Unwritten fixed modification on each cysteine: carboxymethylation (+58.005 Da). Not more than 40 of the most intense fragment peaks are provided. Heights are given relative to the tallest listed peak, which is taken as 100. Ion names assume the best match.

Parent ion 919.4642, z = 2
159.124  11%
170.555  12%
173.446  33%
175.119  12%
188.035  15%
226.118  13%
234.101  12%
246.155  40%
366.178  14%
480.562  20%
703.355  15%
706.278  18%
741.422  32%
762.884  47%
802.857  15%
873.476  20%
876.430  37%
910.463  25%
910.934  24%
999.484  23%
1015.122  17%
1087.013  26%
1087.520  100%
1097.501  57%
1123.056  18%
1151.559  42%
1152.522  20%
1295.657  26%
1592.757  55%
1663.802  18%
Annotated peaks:
ion	m/z
y1+	175.119
y2+	246.155
y11+	1097.501
y15++	762.884
b7+	741.422
b9+	999.484
b13+	1295.657
b16+	1592.757
b17+	1663.802
prec-H2O++	910.463
prec-NH3++	910.934
internal-APG	226.118
Call: LAESLARPCAPGAPAEAR
Est. probability: 90%
Molecular formula: C77H128N24O26S
Theoretical neutral mass: 1836.9152 Da
Error: -0.8 ppm
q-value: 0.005
Protein: Pentraxin-related protein PTX3 (PTX3, P26022)
Organism: Homo sapiens
Neutral mass: 1836.914 Da
Residues whose order the peaks leave open: L1-E3, S4-R7, P8-C9, A10-A13, P14-E16

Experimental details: Sample origin: Homo sapiens. Conditions of this sample: strain: adipose-derived mesenchymal stromal cells; material: conditioned medium; treatment: none (resting); extract: proteins retained on 3 kDa filter. The proteins were cleaved with trypsin. Spectra from Orbitrap Fusion.